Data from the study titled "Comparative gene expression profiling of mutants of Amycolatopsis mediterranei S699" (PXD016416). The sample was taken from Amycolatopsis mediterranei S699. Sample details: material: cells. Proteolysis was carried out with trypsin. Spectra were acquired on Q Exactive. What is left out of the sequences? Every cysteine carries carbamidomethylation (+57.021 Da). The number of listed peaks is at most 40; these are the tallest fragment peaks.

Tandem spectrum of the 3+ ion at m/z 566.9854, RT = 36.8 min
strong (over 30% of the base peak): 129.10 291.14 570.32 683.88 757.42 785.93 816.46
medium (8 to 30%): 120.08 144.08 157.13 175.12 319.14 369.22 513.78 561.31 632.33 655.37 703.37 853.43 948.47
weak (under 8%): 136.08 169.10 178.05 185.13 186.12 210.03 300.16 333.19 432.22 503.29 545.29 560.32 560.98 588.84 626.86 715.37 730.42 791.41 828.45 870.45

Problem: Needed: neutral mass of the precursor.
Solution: Computed: 1697.934 Da. Method: (m/z − 1.00728) × 3.

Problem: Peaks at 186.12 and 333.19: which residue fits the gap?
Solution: The observed gap, 147.07, agrees with the residue mass of phenylalanine (F), 147.07.

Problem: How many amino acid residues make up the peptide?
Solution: It contains 18 residues.

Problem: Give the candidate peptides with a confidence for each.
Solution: KGFGGILGVGGGSSRPPR, 0.99

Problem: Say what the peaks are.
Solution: {"120.08": "immonium F", "169.10": "b2-NH3", "175.12": "y1", "186.12": "b2", "319.14": "int. GFGG", "333.19": "b3", "369.22": "y3", "513.78": "y11++", "560.32": "b6", "560.98": "p-H2O+++", "561.31": "p-NH3+++", "570.32": "y12++", "626.86": "y13++", "655.37": "y14++", "683.88": "y15++", "730.42": "b8", "757.42": "y16++", "785.93": "y17++", "853.43": "y9-NH3", "870.45": "y9"}

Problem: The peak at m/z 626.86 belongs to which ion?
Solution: It is y13++ at m/z 626.86: the last 13 residues (ILGVGGGSSRPPR), charge 2+.

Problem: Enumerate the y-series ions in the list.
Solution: y1, y3, y9, y11, y12, y13, y14, y15, y16 and y17.